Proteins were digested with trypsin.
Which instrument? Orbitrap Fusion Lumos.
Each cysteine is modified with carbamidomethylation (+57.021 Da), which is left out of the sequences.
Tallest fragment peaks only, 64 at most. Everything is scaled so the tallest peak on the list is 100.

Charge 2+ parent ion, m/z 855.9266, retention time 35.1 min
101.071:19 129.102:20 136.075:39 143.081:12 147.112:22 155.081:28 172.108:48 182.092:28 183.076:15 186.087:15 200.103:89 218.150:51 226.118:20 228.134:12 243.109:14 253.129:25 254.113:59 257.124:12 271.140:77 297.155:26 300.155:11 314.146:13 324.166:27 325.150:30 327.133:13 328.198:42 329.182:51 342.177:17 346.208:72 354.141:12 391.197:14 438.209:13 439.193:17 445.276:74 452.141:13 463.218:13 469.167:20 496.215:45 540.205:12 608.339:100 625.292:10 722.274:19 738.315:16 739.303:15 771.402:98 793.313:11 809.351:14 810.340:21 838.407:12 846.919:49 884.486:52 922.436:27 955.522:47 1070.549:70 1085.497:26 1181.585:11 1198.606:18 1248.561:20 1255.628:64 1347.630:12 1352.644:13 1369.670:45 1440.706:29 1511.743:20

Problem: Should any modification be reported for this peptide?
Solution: No.

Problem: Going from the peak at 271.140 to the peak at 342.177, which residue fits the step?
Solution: A difference of 71.037 is observed; it matches alanine (A), residue mass 71.037.

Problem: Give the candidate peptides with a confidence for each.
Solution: QAAANGQDALYYVQAK
Chance of being right: 0.99

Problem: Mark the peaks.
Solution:
- 101.071: a1
- 129.102: y1-H2O
- 136.075: Y immonium
- 143.081: int. AA
- 147.112: y1
- 172.108: a2
- 182.092: b2-H2O
- 183.076: b2-NH3
- 186.087: int. AN
- 200.103: b2
- 218.150: y2
- 228.134: int. VQ
- 243.109: int. ANG
- 253.129: b3-H2O
- 254.113: b3-NH3
- 257.124: int. AAN
- 271.140: b3
- 300.155: int. DAL
- 314.146: int. AANG
- 324.166: b4-H2O
- 325.150: b4-NH3
- 327.133: int. YY
- 328.198: y3-H2O
- 329.182: y3-NH3
- 342.177: b4
- 346.208: y3
- 391.197: int. YVQ
- 438.209: b5-H2O
- 439.193: b5-NH3
- 445.276: y4
- 463.218: int. DALY
- 496.215: b6-NH3
- 608.339: y5
- 738.315: b8-H2O
- 739.303: b8-NH3
- 771.402: y6
- 809.351: b9-H2O
- 810.340: b9-NH3
- 846.919: p-H2O++
- 884.486: y7
- 922.436: b10-H2O
- 955.522: y8
- 1070.549: y9
- 1085.497: b11-H2O
- 1181.585: y10-NH3
- 1198.606: y10
- 1248.561: b12-H2O
- 1255.628: y11
- 1347.630: b13-H2O
- 1352.644: y12-NH3
- 1369.670: y12
- 1440.706: y13
- 1511.743: y14

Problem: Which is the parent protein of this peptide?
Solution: TonB-dependent receptor (CUC04_01990, A0A2G9IFD4), residues 376 to 391 (not unique: other genes encoding it, 12).

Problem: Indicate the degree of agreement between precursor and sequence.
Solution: Calc. m/z 855.9259, error +0.8 ppm.

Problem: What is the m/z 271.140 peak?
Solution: The signal at m/z 271.140 corresponds to b3, namely the first 3 residues (QAA), charge 1+.